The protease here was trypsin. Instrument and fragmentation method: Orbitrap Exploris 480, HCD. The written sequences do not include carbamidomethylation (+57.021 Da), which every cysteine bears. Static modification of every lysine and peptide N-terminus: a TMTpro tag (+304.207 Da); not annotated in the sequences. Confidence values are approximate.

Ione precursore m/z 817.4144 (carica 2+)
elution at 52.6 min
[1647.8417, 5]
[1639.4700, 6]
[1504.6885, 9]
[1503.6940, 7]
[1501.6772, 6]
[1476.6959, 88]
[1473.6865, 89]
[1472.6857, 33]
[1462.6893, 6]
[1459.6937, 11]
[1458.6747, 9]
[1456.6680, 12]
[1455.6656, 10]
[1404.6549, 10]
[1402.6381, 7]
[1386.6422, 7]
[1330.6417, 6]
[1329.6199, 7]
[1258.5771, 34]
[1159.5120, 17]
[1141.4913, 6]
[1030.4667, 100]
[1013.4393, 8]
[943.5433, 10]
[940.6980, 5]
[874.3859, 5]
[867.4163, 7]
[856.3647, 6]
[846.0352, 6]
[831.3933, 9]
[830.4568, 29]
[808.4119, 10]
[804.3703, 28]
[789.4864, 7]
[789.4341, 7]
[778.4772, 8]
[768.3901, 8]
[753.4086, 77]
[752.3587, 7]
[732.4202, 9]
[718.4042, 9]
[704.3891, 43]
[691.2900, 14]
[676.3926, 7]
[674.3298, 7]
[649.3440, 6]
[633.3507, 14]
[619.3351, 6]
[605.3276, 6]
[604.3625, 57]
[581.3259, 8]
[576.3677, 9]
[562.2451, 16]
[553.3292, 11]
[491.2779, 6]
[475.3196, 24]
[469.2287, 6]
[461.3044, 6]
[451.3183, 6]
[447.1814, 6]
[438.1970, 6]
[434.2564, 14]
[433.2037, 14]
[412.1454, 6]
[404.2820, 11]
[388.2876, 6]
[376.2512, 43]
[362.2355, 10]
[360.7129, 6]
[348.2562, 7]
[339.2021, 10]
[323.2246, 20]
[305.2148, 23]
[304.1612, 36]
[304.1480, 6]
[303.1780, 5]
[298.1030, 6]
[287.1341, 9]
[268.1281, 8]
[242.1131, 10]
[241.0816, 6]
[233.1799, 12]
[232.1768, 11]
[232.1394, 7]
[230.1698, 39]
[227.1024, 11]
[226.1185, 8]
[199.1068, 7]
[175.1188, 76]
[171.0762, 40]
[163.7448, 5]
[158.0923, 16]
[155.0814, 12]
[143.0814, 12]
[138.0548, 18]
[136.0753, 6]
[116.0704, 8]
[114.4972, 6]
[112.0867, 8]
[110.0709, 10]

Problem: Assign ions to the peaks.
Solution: 112.0867 -> imm R-NH3, 158.0923 -> y1-NH3, 175.1188 -> y1, 287.1341 -> y2-NH3, 304.1612 -> y2, 305.2148 -> tag ion, 348.2562 -> a1, 376.2512 -> b1, 433.2037 -> y3, 469.2287 -> int. EPQ[+0.9840]L, 475.3196 -> b2, 562.2451 -> y4, 576.3677 -> a3, 604.3625 -> b3, 691.2900 -> y5, 804.3703 -> y6, 808.4119 -> precursor-H2O²⁺, 830.4568 -> b5, 943.5433 -> b6, 1013.4393 -> y8-NH3, 1030.4667 -> y8, 1141.4913 -> y9-H2O, 1159.5120 -> y9, 1258.5771 -> y10

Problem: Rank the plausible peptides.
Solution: {"AVEPQ[+0.9840]LQ[+0.9840]EEER": 0.98}

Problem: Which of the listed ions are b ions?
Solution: b1, b2, b3, b5 and b6.

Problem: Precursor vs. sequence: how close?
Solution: The calculated value is m/z 817.4156, and the resulting error is -1.5 ppm.

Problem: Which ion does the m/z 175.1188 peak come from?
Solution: The peak at m/z 175.1188 is assigned to y1, which represents the last residue (R), charge 1+.

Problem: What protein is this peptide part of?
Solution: Phospholipid transfer protein (PLTP, P55058), residues 252 to 262.